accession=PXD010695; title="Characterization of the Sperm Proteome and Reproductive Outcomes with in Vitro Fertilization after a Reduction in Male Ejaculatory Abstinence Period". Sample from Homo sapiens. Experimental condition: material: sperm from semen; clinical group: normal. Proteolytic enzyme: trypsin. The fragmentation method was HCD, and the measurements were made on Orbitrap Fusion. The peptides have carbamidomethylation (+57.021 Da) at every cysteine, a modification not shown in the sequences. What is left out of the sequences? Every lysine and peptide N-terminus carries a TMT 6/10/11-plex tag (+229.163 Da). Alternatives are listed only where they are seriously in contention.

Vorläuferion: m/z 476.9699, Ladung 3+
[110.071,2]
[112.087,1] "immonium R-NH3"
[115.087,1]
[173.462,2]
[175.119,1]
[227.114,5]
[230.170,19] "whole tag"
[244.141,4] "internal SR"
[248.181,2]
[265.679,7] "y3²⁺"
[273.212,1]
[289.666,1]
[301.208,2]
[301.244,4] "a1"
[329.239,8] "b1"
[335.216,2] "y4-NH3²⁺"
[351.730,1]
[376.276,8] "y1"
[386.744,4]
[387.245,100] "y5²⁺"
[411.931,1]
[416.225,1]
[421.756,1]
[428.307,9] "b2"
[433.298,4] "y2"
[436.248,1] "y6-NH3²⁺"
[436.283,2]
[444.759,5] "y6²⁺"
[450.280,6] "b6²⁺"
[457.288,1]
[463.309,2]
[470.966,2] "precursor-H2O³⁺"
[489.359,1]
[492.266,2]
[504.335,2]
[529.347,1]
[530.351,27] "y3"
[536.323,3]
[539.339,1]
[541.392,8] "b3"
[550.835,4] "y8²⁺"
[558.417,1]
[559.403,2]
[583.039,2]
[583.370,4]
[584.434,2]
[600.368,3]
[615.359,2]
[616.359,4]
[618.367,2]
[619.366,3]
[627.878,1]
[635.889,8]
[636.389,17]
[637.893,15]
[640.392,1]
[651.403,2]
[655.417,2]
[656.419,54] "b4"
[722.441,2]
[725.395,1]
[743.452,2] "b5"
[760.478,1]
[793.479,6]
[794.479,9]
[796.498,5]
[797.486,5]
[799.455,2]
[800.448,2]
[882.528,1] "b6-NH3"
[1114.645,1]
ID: VVLN[Deamidated]SRPGK (very high, 99%)
Modified residues: deamidation on N4
Error: +0.9 ppm
Intensity explained: 65%
Bonds covered: 8 of 8
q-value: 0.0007
Organism: Homo sapiens
Measured neutral mass: 1427.888 Da